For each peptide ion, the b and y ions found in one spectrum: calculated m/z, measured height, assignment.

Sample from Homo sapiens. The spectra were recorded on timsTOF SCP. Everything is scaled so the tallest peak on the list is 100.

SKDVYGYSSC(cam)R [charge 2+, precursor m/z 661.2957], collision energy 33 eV
216.134|68 b2;331.161|75 b3;422.182|38 y3;430.230|55 b4;509.214|32 y4
593.293|26 b5;672.277|9 y5;729.298|100 y6;813.378|41 b7;892.362|25 y7
1106.457|37 y9

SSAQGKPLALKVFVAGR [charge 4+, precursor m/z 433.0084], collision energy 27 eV
232.140|91 y2;303.178|84 y3;388.742|78 y7^2+;402.246|100 y4;480.803|80 y9^2+
549.314|67 y5;585.872|77 y11^2+;648.383|52 y6;749.443|53 b15^2+;776.478|44 y7

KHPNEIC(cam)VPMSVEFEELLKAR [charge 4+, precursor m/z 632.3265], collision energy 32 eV
239.132|36 b4^2+;244.171|61 y4^2+;266.161|77 b2;303.653|97 b5^2+;360.195|81 b6^2+
363.214|97 b3;365.235|24 y6^2+;374.251|28 y3;440.211|83 b7^2+;487.335|27 y4
489.745|47 b8^2+;567.811|69 y9^2+;600.419|9 y5;606.299|39 b5;617.346|78 y10^2+
660.862|100 y11^2+;719.383|21 b6;726.382|58 y12^2+;729.462|38 y6;774.908|60 y13^2+
824.442|74 y14^2+;858.504|43 y7;879.414|58 b7;978.483|36 b8;1005.573|12 y8
1025.521|50 y17^2+;1134.615|29 y9;1233.684|27 y10

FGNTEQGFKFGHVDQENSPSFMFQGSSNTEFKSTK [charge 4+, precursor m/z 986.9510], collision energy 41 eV
319.140|98 b3;335.193|92 y3;420.188|64 b4;463.287|25 y4;549.230|55 b5
564.780|30 y10^2+;593.291|69 y11^2+;610.356|100 y5;657.320|70 y12^2+;675.815|71 b12^2+
725.349|91 b13^2+;734.310|30 b7;739.398|71 y6;846.892|61 b15^2+;954.489|90 y8
968.435|44 b17^2+;1041.521|26 y9;1103.993|59 b20^2+;1128.553|12 y10;1177.527|62 b21^2+

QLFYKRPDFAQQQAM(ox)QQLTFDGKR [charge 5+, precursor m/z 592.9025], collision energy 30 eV
242.150|44 b2;418.735|63 y7^2+;475.262|100 y4;620.311|52 y10^2+;622.331|13 y5
633.835|32 b10^2+;655.830|50 y11^2+;680.377|34 b5;697.864|69 b11^2+;723.378|40 y6
836.462|56 y7;836.478|19 b6;964.521|31 y8

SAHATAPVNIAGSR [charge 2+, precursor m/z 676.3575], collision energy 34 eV
262.151|11 y2;296.135|100 b3;367.172|58 b4;390.210|12 y4;468.220|48 b5
503.294|9 y5;539.257|34 b6;617.337|8 y6;636.310|14 b7;716.405|11 y7
735.378|6 b8;813.458|51 y8;849.421|4 b9;884.495|18 y9;962.505|10 b10
985.543|21 y10;1056.580|14 y11

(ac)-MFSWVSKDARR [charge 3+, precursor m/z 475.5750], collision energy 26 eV
321.127|27 b2;416.243|83 y7^2+;509.283|63 y8^2+;552.799|88 y9^2+;626.333|100 y10^2+